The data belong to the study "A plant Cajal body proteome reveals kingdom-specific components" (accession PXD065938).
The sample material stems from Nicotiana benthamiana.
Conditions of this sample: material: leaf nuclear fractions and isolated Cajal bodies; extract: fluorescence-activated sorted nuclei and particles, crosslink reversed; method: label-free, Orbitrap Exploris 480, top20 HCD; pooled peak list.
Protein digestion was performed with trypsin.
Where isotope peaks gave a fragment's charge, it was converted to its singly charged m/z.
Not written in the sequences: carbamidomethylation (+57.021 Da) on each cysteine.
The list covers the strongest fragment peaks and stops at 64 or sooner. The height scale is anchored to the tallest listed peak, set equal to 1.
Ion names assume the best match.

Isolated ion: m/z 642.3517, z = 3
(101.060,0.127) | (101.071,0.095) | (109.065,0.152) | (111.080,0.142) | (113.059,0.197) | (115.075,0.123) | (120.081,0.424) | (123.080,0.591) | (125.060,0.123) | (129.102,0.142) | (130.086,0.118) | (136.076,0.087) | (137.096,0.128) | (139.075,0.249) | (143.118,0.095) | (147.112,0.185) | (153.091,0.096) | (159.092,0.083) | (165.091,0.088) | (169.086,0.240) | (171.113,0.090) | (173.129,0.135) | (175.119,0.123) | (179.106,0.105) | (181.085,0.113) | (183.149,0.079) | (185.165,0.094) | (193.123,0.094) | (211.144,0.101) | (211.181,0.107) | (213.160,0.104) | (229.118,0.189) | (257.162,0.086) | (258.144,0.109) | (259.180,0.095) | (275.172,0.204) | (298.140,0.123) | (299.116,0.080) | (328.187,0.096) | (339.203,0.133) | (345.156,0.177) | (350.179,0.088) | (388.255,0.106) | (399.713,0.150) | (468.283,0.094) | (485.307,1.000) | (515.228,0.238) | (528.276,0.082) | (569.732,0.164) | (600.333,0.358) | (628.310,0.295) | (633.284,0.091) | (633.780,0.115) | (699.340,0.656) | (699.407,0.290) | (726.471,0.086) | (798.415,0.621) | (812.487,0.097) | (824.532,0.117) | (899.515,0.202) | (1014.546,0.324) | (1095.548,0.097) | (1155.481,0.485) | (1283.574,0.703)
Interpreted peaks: y1 = 147.112 | y2 = 275.172 | y3 = 388.255 | y4 = 485.307 | y5 = 600.333 | y6 = 699.407 | y7 = 812.487 | y8 = 899.515 | y9 = 1014.546 | b5 = 515.228 | b6 = 628.310 | b8 = 798.415 | y1-H2O = 129.102 | y1-NH3 = 130.086 | y2-H2O = 257.162 | y2-NH3 = 258.144 | y4-NH3 = 468.283 | b11-H2O = 1095.548 | int(AV-CO) = 143.118 | int(AV) = 171.113 | int(PL-CO) = 183.149 | int(VL-CO) = 185.165 | int(PL) = 211.144 | int(VL) = 213.160 | int(LD) = 229.118 | int(VLD) = 328.187 | int(PLQ) = 339.203 | immonium Q = 101.071
Sequence: CPSAVLAVLDSLVDPLQK 0.99
Mods: only the fixed ones | Molecular formula: C85H145N21O27S | Calculated mass: 1924.0339 Da | Mass error: -0.4 ppm | Bond coverage: 12 of 17 | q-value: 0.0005 | Measured neutral mass: 1924.033 Da | Order taken from the database: C1-V5, A7-V8